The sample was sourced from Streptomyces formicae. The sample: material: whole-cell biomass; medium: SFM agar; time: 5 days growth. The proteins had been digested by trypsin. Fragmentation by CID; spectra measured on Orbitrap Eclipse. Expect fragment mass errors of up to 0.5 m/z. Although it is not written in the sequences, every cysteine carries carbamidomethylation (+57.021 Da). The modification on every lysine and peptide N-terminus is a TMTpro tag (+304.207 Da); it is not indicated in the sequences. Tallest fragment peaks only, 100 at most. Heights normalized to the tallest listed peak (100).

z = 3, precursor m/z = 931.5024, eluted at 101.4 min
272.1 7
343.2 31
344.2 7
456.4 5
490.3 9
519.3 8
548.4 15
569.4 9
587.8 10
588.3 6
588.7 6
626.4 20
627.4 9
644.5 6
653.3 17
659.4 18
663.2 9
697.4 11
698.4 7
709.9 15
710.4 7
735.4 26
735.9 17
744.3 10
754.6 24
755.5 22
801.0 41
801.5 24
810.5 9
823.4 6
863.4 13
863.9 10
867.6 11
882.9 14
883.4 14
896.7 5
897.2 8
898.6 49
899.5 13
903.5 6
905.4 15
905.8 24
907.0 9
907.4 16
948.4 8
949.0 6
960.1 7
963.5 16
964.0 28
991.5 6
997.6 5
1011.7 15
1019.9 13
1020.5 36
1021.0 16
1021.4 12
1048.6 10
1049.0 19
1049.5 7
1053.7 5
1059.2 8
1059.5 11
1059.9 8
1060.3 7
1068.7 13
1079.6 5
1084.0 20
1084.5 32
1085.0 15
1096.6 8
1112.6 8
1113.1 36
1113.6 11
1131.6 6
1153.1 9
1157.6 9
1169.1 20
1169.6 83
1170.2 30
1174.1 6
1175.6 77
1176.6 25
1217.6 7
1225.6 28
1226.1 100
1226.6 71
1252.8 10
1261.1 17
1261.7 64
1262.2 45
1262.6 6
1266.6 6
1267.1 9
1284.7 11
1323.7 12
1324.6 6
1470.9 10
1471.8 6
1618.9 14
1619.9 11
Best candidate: QYTLGQTSQEADWLIGAGLLAPR (90%)
Modified residues: only the fixed ones
Molecular formula: C119[13C]7H199N31[15N]2O38
Intensity explained: 24%
Backbone bonds with an ion: 9 of 22
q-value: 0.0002
Source protein: Neutral metalloproteinase (KY5_2644, A0A291Q7R8)
Residues: 219-241
Neutral mass: 2791.485 Da
Order not shown by the fragments: Q1-L4, G5-T7, S8-W13, G16-A17, P22-R23
Identified fragments:
ion	m/z
y2	272.1
y3	343.2
y4	456.4
y5	569.4
y6	626.4
y8	754.6
b4	810.5
b7	1096.6
b13^2	907.4
b15^2	1020.5
b17^2	1084.5
b18^2	1112.6
b19^2	1169.1
b20^2	1226.1
b21^2	1261.1
b7-NH3	1079.6
y7 or b3	697.4
y9 or b5	867.6
y18^2 or b14^2	963.5
y20^2 or b16^2	1048.6
y6 iso1	627.4